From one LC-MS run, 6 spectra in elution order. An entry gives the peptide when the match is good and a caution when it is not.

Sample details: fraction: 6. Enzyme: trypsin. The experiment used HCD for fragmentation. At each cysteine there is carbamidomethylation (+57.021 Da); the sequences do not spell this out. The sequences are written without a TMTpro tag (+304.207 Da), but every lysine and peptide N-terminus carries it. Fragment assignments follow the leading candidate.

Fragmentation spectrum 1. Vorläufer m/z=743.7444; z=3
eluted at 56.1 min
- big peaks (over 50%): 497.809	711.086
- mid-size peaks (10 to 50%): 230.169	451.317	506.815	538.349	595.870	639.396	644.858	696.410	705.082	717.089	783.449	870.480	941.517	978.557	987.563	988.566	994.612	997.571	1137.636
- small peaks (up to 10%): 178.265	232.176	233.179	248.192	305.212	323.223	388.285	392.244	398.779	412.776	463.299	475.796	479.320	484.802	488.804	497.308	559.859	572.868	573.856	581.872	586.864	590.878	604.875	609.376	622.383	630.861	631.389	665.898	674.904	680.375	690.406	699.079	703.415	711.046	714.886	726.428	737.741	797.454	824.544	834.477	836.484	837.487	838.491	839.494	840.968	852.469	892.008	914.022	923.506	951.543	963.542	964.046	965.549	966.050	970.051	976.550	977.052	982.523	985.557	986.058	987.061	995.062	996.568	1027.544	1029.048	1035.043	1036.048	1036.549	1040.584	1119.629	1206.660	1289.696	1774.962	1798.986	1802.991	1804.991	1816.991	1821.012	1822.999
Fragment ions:
mz,ion
451.317,y_1 +K
538.349,y_2 +S
639.396,y_3 +T
726.428,y_4 +S
783.449,y_5 +G
870.480,y_6 +S
941.517,y_7 +A
1040.584,y_8 +V
1137.636,y_9 +P
392.244,b_1 +S
824.544,b_2 +K
412.776,b_2 2+
463.299,b_3 2+ +T
644.858,b_6 2+ +S(+79.97)PV
680.375,b_7 2+ +A
852.469,y_6-H2O
923.506,y_7-H2O
1119.629,y_9-H2O
1206.660,y_10-H3PO4
994.612,b_4-H3PO4
497.809,b_4-H3PO4 2+
595.870,b_6-H3PO4 2+
631.389,b_7-H3PO4 2+
674.904,b_8-H3PO4 2+
714.886,b_8-H2O 2+
703.415,b_9-H3PO4 2+
797.454,b_11-H3PO4 2+
840.968,b_12-H3PO4 2+
711.086,precursor-H3PO4 3+
737.741,precursor-H2O 3+
305.212,tag ion
Putative IDs:
- SKTS(+79.97)PVASGSTSK [almost certain, 99%]

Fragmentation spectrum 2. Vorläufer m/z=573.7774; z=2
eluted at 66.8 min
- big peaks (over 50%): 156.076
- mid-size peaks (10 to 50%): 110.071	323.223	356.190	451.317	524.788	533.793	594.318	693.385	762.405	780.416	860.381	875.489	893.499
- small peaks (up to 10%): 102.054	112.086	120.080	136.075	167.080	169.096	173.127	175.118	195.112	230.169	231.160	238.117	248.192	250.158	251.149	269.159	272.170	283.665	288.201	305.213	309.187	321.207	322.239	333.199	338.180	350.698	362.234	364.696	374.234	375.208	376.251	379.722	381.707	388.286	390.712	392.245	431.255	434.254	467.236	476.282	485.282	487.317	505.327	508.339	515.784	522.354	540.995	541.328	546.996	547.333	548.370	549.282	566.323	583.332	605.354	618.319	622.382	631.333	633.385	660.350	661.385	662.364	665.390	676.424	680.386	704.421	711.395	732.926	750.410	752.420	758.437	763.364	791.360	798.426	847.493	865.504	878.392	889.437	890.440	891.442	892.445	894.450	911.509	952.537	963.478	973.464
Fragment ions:
mz,ion
156.076,y_1 +H
269.159,y_2 +I
356.190,y_3 +S
618.319,y_5 +YV
362.234,b_1 +G
791.360,b_4 +S(+79.97)YV
878.392,b_5 +S
251.149,y_2-H2O
338.180,y_3-H2O
431.255,b_2-H3PO4
594.318,b_3-H3PO4
693.385,b_4-H3PO4
780.416,b_5-H3PO4
860.381,b_5-H2O
893.499,b_6-H3PO4
973.464,b_6-H2O
763.364,a_4
524.788,precursor-H3PO4 2+
110.071,immonium H
136.075,immonium Y
305.213,tag ion
Putative IDs:
- GS(+79.97)YVSIH [almost certain, 99%]

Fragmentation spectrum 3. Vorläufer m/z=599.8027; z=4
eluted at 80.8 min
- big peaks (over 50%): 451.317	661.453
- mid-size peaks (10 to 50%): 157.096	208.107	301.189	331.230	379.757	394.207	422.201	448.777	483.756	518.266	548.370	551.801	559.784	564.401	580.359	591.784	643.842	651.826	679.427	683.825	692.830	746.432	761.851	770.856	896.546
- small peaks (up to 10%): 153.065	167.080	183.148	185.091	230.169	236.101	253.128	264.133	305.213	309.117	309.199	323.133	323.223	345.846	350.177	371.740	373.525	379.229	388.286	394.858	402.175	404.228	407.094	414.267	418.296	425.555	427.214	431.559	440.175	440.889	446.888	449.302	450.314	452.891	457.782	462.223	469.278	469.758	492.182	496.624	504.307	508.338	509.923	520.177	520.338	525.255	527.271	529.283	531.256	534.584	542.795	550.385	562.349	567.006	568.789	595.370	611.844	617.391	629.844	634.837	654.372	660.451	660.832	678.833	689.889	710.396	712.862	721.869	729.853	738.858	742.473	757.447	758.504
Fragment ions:
mz,ion
451.317,y_1 +K
564.401,y_2 +I
661.453,y_3 +P
331.230,y_3 2+
758.504,y_4 +P
379.757,y_4 2+
350.177,b_3 2+ +RAS(+79.97)
427.214,b_5 2+ +PG
483.756,b_6 2+ +L
527.271,b_7 2+ +S
692.830,b_10 2+ +M(+15.99)PS
414.267,y_5-H3PO4 2+
457.782,y_6-H3PO4 2+
301.189,b_3-H3PO4 2+
518.266,b_7-H2O 2+
551.801,b_8-H3PO4 2+
591.784,b_8-H2O 2+
643.842,b_10-H3PO4 2+
683.825,b_10-H2O 2+
770.856,b_12-H3PO4 2+
157.096,int PS-CO
167.080,int PS-H2O
185.091,int PS
305.213,tag ion
Putative IDs:
- RAS(+79.97)PGLSM(+15.99)PSSS(+79.97)PPIK [more likely than not, 80%]
- RAS(+79.97)PGLS(+79.97)M(+15.99)PSSSPPIK [less likely, 15%]

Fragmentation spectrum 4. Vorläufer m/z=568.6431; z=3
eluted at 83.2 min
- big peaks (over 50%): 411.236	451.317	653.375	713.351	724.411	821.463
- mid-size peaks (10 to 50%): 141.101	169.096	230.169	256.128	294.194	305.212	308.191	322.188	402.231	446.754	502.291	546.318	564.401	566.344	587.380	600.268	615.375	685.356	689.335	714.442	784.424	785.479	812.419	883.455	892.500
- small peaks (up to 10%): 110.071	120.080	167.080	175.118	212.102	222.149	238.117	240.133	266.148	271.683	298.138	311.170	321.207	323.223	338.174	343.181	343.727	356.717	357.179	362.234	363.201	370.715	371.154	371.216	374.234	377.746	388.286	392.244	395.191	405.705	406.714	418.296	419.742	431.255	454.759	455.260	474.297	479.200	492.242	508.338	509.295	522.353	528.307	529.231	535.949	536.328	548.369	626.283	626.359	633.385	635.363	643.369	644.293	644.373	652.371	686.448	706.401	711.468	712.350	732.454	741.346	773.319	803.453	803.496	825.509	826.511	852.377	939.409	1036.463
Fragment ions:
mz,ion
451.317,y_1 +K
566.344,y_2 +D
653.375,y_3 +S
724.411,y_4 +A
821.463,y_5 +P
411.236,y_5 2+
892.500,y_6 +A
446.754,y_6 2+
362.234,b_1 +G
529.231,b_2 +S(+79.97)
600.268,b_3 +A
713.351,b_4 +L
812.419,b_5 +V
883.455,b_6 +A
635.363,y_3-H2O
706.401,y_4-H2O
803.453,y_5-H2O
402.231,y_5-H2O 2+
431.255,b_2-H3PO4
502.291,b_3-H3PO4
615.375,b_4-H3PO4
714.442,b_5-H3PO4
785.479,b_6-H3PO4
685.356,a_4
784.424,a_5
141.101,int AP-CO
169.096,int AP
238.117,int PAS-H2O
240.133,int APA
256.128,int PAS
371.154,int PASD
305.212,tag ion
Putative IDs:
- GS(+79.97)ALVAPASDK [almost certain, 99%]

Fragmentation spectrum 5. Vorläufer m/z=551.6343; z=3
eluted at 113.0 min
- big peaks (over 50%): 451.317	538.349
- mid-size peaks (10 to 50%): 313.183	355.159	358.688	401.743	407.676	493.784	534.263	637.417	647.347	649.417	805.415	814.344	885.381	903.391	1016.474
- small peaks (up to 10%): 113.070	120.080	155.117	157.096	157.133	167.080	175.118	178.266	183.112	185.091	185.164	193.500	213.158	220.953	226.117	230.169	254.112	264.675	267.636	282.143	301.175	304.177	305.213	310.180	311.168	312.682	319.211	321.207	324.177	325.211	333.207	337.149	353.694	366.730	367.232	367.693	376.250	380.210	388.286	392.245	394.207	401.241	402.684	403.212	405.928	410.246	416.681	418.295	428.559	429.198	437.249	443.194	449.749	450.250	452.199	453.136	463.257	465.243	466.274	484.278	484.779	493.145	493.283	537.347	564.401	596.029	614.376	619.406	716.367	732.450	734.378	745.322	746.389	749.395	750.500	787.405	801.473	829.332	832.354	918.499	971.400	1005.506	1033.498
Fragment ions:
mz,ion
451.317,y_1 +K
538.349,y_2 +S
637.417,y_3 +V
319.211,y_3 2+
750.500,y_4 +L
465.243,b_1 +C
745.322,b_3 +S(+79.97)L
832.354,b_4 +S
903.391,b_5 +A
1016.474,b_6 +L
619.406,y_3-H2O
534.263,b_2-H3PO4
647.347,b_3-H3PO4
734.378,b_4-H3PO4
814.344,b_4-H2O
805.415,b_5-H3PO4
885.381,b_5-H2O
918.499,b_6-H3PO4
437.249,a_1
185.164,int LV-CO
213.158,int LV
305.213,tag ion
Putative IDs:
- CS(+79.97)LSALVSK [almost certain, 99%]

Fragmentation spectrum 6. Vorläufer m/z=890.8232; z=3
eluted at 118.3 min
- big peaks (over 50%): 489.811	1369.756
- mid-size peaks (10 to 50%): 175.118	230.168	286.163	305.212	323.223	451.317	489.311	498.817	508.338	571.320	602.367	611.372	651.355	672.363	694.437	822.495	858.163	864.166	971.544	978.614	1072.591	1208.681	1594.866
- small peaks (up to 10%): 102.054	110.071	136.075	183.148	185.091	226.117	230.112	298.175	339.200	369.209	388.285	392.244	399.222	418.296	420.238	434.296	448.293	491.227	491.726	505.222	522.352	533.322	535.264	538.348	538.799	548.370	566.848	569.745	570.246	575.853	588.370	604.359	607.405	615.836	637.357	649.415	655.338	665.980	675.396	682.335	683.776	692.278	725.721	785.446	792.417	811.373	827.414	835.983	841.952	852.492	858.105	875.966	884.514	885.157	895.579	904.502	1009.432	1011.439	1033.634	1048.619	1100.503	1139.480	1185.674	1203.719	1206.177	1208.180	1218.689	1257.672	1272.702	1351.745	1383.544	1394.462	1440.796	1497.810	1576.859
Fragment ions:
mz,ion
175.118,y_1 +R
672.363,y_6
785.446,y_7 +I
884.514,y_8 +V
971.544,y_9 +S
1072.591,y_10 +T
1185.674,y_11 +L
1272.702,y_12 +S
1369.756,y_13 +P
1440.796,y_14 +A
1497.810,y_15 +G
1594.866,y_16 +P
392.244,b_1 +S
895.579,b_3 +KA
448.293,b_3 2+
538.799,b_4 2+ +T(+79.97)
615.836,b_6 2+ +PG
651.355,b_7 2+ +A
655.338,y_6-NH3
1351.745,y_13-H2O
1576.859,y_16-H2O
978.614,b_4-H3PO4
489.811,b_4-H3PO4 2+
566.848,b_6-H3PO4 2+
1203.719,b_7-H3PO4
602.367,b_7-H3PO4 2+
841.952,b_11-NH3 2+
858.163,precursor-H3PO4 3+
185.091,int PS
226.117,int PGA
298.175,int PSL
369.209,int APSL
399.222,int PSLT
102.054,immonium E
305.212,tag ion
Putative IDs:
- SKAT(+79.97)PGAPSLTSVIPTAVER [almost certain, 98%]